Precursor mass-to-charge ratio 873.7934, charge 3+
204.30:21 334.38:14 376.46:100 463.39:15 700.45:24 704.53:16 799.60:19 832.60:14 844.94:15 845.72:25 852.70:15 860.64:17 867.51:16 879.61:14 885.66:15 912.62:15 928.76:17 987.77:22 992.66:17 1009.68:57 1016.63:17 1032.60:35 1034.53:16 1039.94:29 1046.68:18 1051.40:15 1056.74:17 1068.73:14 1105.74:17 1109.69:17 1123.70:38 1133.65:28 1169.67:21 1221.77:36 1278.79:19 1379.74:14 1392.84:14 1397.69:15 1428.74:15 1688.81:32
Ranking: {"FRLPSSDGSSVYTVNPLVVNSQPR": 0.90}
PTMs: none; Theoretical neutral mass: 2618.3453 Da; Precursor mass error: +5.0 ppm; Intensity explained: 37%; Backbone bonds with an ion: 9 of 23; Source protein: Protein phosphatase 1 regulatory subunit (PPP1R12C, A0ABM5EI55); Taxon: Pogona vitticeps; Precursor neutral mass: 2618.358 Da
Peak annotations: 700.45 is y(6); 799.60 is y(7); 912.62 is y(8); 1009.68 is y(9); 1123.70 is y(10); 860.64 is b(8); 1034.53 is b(10); 1133.65 is b(11); 1397.69 is b(13); 992.66 is y(9)-NH3; 1105.74 is y(10)-H2O; 1016.63 is b(10)-H2O; 1379.74 is b(13)-H2O; 845.72 is b(16)-H2O^2; 832.60 is a(8)

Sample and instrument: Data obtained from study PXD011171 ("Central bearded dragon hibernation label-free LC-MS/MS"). The sample analysed here came from Pogona vitticeps. Proteolytic enzyme: trypsin. MS instrument: Orbitrap Fusion Lumos. MS2 resolution: low (0.5 m/z tolerance).